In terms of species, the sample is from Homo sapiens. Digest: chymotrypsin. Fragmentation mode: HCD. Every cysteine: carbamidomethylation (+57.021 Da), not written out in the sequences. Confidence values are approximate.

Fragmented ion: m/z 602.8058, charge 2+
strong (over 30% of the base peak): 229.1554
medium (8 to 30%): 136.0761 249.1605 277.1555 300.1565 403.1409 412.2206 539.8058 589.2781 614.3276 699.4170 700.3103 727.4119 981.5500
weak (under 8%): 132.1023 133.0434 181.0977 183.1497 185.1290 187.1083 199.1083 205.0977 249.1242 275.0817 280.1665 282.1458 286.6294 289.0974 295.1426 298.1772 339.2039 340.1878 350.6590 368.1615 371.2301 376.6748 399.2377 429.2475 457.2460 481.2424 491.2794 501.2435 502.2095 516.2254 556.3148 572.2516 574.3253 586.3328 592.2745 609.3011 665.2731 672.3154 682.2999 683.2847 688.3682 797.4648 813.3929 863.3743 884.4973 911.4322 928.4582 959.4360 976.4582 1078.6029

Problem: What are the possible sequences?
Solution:
1) IYPTVNCQPL, probability 0.99

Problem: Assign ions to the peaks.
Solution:
y1 132.1023
immonium C(cam) 133.0434
immonium Y 136.0761
internal-PT-H2O 181.0977
internal-PT 199.1083
y2 229.1554
a2 249.1605
internal-NC 275.0817
b2 277.1555
internal-PTV-H2O 280.1665
internal-CQ 289.0974
internal-PTV 298.1772
y3-H2O 339.2039
y3-NH3 340.1878
internal-NCQ 403.1409
internal-PTVN 412.2206
b4-H2O 457.2460
internal-VNCQ 502.2095
b5-H2O 556.3148
internal-PTVNC 572.2516
b5 574.3253
b6 688.3682
internal-PTVNCQ 700.3103
y7-H2O 813.3929
y8-NH3 911.4322
y8 928.4582
b8-NH3 959.4360
b8 976.4582

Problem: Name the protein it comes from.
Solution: Kininogen-1 (KNG1, P01042), residues 364 to 373.

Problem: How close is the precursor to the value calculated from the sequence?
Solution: From the calculated m/z, 602.8052, an error of +1.0 ppm follows.